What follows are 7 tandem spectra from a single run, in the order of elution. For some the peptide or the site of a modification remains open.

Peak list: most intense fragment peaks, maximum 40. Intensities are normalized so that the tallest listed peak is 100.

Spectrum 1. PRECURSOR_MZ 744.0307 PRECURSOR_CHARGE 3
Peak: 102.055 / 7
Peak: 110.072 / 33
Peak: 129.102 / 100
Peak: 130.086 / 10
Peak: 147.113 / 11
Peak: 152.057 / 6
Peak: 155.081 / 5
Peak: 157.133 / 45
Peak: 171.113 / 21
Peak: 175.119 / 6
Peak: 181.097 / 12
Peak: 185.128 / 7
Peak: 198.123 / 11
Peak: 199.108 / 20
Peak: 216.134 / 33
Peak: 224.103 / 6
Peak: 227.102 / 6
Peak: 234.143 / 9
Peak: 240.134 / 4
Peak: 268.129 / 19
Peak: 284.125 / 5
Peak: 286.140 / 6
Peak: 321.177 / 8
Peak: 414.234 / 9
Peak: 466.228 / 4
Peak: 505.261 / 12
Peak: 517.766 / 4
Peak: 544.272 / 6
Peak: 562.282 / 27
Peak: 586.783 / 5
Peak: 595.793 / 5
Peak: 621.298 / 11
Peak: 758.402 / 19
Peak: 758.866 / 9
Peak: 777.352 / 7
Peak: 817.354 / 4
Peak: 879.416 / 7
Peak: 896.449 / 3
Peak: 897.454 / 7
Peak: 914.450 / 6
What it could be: {"ALPTSKPEGSLHSS(+79.97)PVGPSSSK": "70%", "ALPTSKPEGSLHS(+79.97)SPVGPSSSK": "15%"}
The fragments leave the site open.
Observed mass: 2229.070 Da
Labelled peaks for the leading candidate:
- imm. E, 102.06
- imm. H, 110.07
- y_1-H2O, 129.10
- y_1-NH3, 130.09
- y_1, 147.11
- int(GP), 155.08
- a_2, 157.13
- int(PT-CO), 171.11
- int(PT-H2O), 181.10
- b_2, 185.13
- int(PT), 199.11
- y_2-H2O, 216.13
- int(PE), 227.10
- y_2, 234.14
- int(PTS-H2O), 268.13
- int(PEG), 284.13
- int(PTS), 286.14
- y_3, 321.18
- int(PTSK), 414.23
- y_5, 505.26
- y_6-H2O, 544.27
- y_6, 562.28
- int(PEGSLH), 621.30
- y_8, 758.40
- y_10-H3PO4, 914.45

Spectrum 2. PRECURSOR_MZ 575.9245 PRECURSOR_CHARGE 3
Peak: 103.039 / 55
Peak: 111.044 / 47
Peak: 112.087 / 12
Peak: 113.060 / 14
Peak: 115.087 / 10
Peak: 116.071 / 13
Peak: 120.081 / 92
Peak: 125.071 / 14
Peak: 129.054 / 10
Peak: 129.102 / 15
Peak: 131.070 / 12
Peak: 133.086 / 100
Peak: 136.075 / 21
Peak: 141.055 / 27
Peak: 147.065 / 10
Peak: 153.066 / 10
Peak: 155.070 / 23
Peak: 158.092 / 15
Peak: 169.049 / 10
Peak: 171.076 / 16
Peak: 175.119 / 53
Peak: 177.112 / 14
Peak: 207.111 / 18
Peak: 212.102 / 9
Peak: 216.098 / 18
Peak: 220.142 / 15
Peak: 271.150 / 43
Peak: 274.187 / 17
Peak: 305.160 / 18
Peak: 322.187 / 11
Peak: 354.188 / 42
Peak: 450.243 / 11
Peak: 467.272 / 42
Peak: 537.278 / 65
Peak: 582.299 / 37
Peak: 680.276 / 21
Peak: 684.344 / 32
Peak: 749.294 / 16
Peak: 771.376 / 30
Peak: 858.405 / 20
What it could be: {"RNT(+79.97)IDSTSSFSQFR": "99%"}
Observed mass: 1724.752 Da
Labelled peaks:
- imm. R-NH3, 112.09
- imm. F, 120.08
- y_1-NH3, 158.09
- y_1, 175.12
- int(SQ), 216.10
- b_2, 271.15
- y_2-NH3, 305.16
- y_2, 322.19
- b_3-H3PO4, 354.19
- y_3, 450.24
- b_4-H3PO4, 467.27
- y_4, 537.28
- b_5-H3PO4, 582.30
- b_5, 680.28
- y_5, 684.34
- b_6-H2O, 749.29
- y_6, 771.38
- y_7, 858.41

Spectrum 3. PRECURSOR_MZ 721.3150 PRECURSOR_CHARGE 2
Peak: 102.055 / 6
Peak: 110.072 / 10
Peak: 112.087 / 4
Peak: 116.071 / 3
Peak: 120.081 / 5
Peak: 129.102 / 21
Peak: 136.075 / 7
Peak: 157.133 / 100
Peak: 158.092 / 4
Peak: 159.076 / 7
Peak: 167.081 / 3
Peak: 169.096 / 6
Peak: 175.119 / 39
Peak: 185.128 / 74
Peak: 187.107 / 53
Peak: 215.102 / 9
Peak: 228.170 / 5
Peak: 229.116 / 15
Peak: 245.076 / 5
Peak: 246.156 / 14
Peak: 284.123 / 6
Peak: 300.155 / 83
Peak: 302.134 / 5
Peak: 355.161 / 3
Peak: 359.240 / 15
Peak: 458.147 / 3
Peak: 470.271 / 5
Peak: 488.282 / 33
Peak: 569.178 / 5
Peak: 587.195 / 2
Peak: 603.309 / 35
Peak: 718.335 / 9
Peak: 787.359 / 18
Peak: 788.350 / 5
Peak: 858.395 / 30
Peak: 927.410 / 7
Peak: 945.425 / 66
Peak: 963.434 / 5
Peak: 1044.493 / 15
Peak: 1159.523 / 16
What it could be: {"ALDVSAS(+79.97)DDEIAR": "98%"}
Observed mass: 1440.615 Da
Labelled peaks:
- imm. E, 102.06
- imm. R-NH3, 112.09
- a_2, 157.13
- y_1-NH3, 158.09
- int(SA), 159.08
- int(VS-H2O), 169.10
- y_1, 175.12
- b_2, 185.13
- int(VS), 187.11
- int(DV), 215.10
- int(LD), 229.12
- int(DE), 245.08
- y_2, 246.16
- int(DVS-H2O), 284.12
- b_3, 300.16
- int(DVS), 302.13
- y_3, 359.24
- y_4-H2O, 470.27
- y_4, 488.28
- y_5, 603.31
- y_6, 718.34
- y_7-H3PO4, 787.36
- y_8-H3PO4, 858.40
- y_9-H3PO4, 945.43
- y_10-H3PO4, 1044.49
- y_11-H3PO4, 1159.52

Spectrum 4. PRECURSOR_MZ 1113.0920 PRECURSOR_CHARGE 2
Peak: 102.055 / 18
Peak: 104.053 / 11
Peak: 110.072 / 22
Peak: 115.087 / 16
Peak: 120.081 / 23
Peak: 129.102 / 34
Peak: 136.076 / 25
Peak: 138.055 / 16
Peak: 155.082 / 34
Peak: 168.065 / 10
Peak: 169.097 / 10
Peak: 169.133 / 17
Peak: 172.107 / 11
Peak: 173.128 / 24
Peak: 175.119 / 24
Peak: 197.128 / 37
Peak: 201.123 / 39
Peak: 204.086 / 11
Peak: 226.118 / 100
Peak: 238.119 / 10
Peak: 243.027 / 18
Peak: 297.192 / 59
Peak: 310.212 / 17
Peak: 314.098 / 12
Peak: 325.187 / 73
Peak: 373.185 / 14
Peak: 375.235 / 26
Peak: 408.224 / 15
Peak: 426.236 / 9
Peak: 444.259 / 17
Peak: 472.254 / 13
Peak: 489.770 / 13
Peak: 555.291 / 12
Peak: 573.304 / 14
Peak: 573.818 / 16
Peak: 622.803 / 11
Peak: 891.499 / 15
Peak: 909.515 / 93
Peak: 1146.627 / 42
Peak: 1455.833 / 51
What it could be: {"TVFPGAVPVLPAS(+79.97)PPPKDSLR": "90%"}
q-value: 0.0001
Observed mass: 2224.169 Da
Labelled peaks:
- imm. F, 120.08
- a_2, 173.13
- y_1, 175.12
- b_2, 201.12
- int(PGA), 226.12
- int(PVL), 310.21
- int(PGAV), 325.19
- int(FPGA), 373.19
- y_3, 375.24
- y_4-H2O, 472.25
- b_6-H2O, 555.29
- b_6, 573.30
- y_11-H3PO4++, 573.82
- y_11++, 622.80
- y_8-H2O, 891.50
- y_8, 909.52
- y_11-H3PO4, 1146.63
- y_14-H3PO4, 1455.83

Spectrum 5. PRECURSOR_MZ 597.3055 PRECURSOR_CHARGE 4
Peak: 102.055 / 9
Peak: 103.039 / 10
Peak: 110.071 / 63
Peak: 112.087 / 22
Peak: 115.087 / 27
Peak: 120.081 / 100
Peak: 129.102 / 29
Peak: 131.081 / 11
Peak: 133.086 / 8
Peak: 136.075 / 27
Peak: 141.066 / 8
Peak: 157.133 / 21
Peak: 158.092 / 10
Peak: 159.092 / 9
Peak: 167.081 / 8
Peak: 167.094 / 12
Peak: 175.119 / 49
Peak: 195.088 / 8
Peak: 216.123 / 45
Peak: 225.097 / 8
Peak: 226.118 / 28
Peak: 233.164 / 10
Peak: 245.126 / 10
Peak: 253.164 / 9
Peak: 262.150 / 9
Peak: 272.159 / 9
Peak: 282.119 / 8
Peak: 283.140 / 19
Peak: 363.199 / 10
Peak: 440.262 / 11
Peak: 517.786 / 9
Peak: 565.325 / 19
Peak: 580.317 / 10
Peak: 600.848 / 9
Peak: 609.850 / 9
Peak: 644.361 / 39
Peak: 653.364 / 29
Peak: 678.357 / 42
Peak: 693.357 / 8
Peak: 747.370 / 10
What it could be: {"LFGHSSTSALSAILRS(+79.97)PAFTSR": "80%"}
Observed mass: 2385.193 Da
Labelled peaks:
- imm. H, 110.07
- imm. R-NH3, 112.09
- imm. F, 120.08
- y_1-NH3, 158.09
- int(GH-CO), 167.09
- y_1, 175.12
- int(GH), 195.09
- int(HS), 225.10
- a_2, 233.16
- y_2-NH3, 245.13
- y_2, 262.15
- int(SAL), 272.16
- int(GHS), 282.12
- y_3, 363.20
- y_10-H3PO4++, 565.33
- y_11-H3PO4++, 600.85
- y_12-H3PO4++, 644.36
- y_6, 678.36
- y_12++, 693.36
- y_7-H3PO4, 747.37

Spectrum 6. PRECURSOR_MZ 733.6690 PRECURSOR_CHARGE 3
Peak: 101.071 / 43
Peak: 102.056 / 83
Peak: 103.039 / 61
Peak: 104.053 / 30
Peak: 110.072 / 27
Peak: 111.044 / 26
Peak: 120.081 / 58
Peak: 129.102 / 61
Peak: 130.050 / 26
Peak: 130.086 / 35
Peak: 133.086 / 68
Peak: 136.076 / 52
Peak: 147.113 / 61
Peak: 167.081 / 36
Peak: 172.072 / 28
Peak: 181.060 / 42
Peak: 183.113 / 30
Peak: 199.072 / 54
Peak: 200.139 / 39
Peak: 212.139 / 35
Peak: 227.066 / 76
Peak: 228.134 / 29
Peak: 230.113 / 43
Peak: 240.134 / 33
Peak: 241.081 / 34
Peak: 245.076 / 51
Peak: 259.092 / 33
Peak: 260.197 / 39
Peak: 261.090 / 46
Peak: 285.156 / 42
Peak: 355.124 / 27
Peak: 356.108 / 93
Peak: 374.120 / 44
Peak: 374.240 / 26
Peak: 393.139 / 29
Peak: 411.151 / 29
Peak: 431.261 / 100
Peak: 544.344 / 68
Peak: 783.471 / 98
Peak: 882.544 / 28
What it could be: {"EDEMEENLTQVGS(+79.97)ILGNLK": "99%"}
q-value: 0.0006
Observed mass: 2197.985 Da
Labelled peaks:
- imm. Q, 101.07
- a_1, 102.06
- imm. M, 104.05
- y_1-H2O, 129.10
- y_1-NH3, 130.09
- y_1, 147.11
- int(GN), 172.07
- int(NL-CO), 200.14
- b_2-H2O, 227.07
- int(NL), 228.13
- int(TQ), 230.11
- int(EE-H2O), 241.08
- b_2, 245.08
- int(EE), 259.09
- y_2, 260.20
- int(EM), 261.09
- int(QVG), 285.16
- b_3-H2O, 356.11
- b_3, 374.12
- y_3, 374.24
- y_4, 431.26
- y_5, 544.34
- y_8-H3PO4, 783.47
- y_9-H3PO4, 882.54

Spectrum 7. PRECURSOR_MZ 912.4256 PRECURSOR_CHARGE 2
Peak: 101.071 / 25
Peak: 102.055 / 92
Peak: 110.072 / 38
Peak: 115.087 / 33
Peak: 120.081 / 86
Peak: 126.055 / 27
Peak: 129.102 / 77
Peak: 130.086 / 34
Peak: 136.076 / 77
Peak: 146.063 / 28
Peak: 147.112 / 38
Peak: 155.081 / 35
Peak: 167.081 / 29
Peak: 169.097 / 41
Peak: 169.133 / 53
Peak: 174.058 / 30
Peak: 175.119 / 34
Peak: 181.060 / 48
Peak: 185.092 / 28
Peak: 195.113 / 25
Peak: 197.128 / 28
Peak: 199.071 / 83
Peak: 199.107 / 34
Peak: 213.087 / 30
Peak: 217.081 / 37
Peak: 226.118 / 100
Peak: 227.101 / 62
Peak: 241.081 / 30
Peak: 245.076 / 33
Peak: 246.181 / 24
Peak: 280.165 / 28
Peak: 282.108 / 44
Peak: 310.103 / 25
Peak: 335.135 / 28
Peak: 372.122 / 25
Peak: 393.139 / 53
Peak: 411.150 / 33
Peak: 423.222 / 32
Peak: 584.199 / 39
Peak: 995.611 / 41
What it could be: {"(+42.01)-MES(+79.97)ETEPEPVTLLVK": "70%", "(+42.01)-MESET(+79.97)EPEPVTLLVK": "20%"}
The fragments leave the site open.
Observed mass: 1822.837 Da
Labelled peaks for the leading candidate:
- imm. E, 102.06
- y_1-H2O, 129.10
- y_1-NH3, 130.09
- a_1, 146.06
- y_1, 147.11
- b_1, 174.06
- y_2, 246.18
- b_3-H3PO4, 372.12
- y_9, 995.61

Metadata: The sample was sourced from Homo sapiens. Digestion of the proteins employed trypsin. Mass spectrometer Q Exactive Plus, fragmentation HCD.